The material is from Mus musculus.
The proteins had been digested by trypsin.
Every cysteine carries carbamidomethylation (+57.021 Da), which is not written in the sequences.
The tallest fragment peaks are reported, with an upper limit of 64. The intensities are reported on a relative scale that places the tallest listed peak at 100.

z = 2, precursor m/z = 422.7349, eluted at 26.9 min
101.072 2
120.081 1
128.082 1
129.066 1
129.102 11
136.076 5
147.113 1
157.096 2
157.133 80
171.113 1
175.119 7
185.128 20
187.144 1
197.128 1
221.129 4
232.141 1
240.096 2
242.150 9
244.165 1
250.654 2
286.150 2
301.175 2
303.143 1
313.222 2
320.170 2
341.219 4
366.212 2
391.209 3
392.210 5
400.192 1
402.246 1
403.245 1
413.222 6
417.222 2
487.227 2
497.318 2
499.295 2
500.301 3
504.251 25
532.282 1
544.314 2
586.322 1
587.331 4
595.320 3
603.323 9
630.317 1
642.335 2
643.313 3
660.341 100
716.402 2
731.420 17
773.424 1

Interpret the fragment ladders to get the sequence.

Precursor m/z 422.7349 at 2+ works out to 843.455 Da neutral mass.

With water plus a proton (19.018) as the starting point, the y ladder from the C-terminus reads:
y1 175.119: +156.101 = R
y3 417.222: +242.103 = a gap that could be N + Q
y4 504.251: +87.029 = S
y5 603.323: +99.072 = V
y6 660.341: +57.018 = G
y7 773.424: +113.083 = L/I
From the last y ion to the whole peptide (MH+): 71.04 = A

Reading the b ions from the N-terminus, with a proton (1.007) as the start:
b2 185.128: +184.121 = a gap that could be A + L/I
b3 242.150: +57.022 = G
b4 341.219: +99.069 = V

Reading, N- to C-terminus: ALGVS<gap 242.103>R (unresolved stretches are given as masses). Each L may be isoleucine.

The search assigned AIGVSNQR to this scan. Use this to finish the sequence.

NQ weighs 242.102, for the gap of 242.103.
Calculated mass 843.456 Da; observed 843.455 Da.

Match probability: 0.99
Explained peaks: 101.072 immonium Q; 129.102 internal-GV-CO; 157.096 internal-GV; 157.133 a2; 171.113 internal-IG; 175.119 y1; 185.128 b2; 242.150 b3; 286.150 y2-NH3; 313.222 a4; 341.219 b4; 400.192 y3-NH3; 417.222 y3; 487.227 y4-NH3; 504.251 y4; 603.323 y5; 642.335 y6-H2O; 643.313 y6-NH3; 660.341 y6; 773.424 y7